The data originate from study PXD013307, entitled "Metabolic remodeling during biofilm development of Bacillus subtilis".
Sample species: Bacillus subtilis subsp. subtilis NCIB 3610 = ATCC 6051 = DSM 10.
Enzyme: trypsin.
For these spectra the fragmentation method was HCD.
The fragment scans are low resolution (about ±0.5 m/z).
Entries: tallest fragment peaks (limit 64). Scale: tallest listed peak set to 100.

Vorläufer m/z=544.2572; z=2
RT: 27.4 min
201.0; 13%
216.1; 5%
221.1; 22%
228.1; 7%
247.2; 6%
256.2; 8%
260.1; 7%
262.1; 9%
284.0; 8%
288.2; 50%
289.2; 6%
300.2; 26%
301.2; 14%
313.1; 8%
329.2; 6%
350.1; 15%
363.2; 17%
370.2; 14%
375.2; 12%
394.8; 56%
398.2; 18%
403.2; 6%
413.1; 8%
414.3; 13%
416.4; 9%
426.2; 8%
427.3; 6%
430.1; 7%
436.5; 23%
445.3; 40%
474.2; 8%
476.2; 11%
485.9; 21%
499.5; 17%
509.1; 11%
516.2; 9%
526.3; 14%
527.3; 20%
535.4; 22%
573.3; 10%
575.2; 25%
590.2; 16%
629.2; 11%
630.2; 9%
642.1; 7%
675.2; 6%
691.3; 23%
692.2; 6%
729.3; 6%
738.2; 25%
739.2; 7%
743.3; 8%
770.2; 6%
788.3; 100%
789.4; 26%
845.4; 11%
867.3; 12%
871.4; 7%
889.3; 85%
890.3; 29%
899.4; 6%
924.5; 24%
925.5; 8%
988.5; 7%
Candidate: YGEYTADLR
P(correct): 0.99
Other contenders: -
Modified residues: none
Theoretical neutral mass: 1086.4982 Da
Precursor error: +1.5 ppm
Matched intensity: 21%
Protein: Melibiose/raffinose/stachyose-binding protein MelE (melE, O34335)
Position in protein: 100-108
Order not shown by the fragments: L8-R9
Ion assignments: 221.1 is b2, 288.2 is y2, 350.1 is b3, 403.2 is y3, 474.2 is y4, 535.4 is precursor-H2O 2+, 575.2 is y5, 738.2 is y6, 739.2 is y6 iso1, 867.3 is y7, 924.5 is y8, 925.5 is y8 iso1